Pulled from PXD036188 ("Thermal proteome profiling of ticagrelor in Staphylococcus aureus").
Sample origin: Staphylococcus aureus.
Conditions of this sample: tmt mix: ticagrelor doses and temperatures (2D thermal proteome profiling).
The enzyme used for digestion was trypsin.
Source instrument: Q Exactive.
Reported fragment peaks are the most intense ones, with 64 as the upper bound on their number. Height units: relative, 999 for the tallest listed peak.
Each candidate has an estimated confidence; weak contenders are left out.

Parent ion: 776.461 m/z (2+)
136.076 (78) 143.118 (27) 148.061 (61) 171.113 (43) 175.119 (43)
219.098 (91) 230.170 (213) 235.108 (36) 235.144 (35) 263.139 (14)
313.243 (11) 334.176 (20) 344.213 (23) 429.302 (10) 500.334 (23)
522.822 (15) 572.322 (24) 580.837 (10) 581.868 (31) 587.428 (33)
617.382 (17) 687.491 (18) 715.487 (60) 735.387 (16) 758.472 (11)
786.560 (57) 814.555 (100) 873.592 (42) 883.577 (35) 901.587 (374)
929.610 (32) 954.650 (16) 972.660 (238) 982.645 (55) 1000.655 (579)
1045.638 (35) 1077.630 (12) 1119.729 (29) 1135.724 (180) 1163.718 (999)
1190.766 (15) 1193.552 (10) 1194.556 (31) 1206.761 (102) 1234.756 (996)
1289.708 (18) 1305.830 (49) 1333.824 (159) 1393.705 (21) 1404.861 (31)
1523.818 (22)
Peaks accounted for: 1163.718 (b6), 1234.756 (b7), 1000.655 (b5), 901.587 (b4), 972.660 (a5), 230.170 (tag ion), 1135.724 (a6), 1333.824 (b8), 1206.761 (a7), 814.555 (b3), 219.098 (y2), 136.076 (immonium Y), 148.061 (y1), 715.487 (b2), 786.560 (a3), 982.645 (b5-H2O), 1305.830 (a8), 171.113 (internal AV), 873.592 (a4), 235.108 (internal YA), 235.144 (internal VY-CO), 883.577 (b4-H2O), 587.428 (b1), 1404.861 (b9), 143.118 (internal AV-CO), 334.176 (internal VYA), 687.491 (a2), 263.139 (internal VY)
Top candidate: [+229.1629]-K[+229.1629]QVSVYAVAE [99%]
Chemical formula: C65[13C]8H120N14[15N]2O20
Backbone bonds with an ion: 9 of 9
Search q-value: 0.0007
Species: Staphylococcus aureus
Observed mass: 1550.907 Da